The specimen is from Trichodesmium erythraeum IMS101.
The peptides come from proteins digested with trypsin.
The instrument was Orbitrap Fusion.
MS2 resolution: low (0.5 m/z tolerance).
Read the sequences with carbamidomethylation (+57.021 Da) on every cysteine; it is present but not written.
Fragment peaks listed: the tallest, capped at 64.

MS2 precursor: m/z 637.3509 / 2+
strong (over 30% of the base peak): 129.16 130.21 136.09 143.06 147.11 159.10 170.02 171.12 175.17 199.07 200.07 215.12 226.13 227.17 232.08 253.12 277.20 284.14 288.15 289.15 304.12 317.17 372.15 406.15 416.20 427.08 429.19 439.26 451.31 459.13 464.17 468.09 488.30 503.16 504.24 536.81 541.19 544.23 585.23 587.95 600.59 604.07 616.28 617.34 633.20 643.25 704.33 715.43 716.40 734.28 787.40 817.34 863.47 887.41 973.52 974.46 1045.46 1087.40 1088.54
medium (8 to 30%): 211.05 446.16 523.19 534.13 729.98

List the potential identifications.
WPQFVGLEGLK
Est. probability: 99%
Next best: none in contention

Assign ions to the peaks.
147.11 y1; 284.14 b2; 317.17 y3; 446.16 y4; 541.19 b4-H2O; 544.23 y10 2+; 616.28 y6; 617.34 y6 isotope; 715.43 y7

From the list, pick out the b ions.
b2.

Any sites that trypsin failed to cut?
It has none.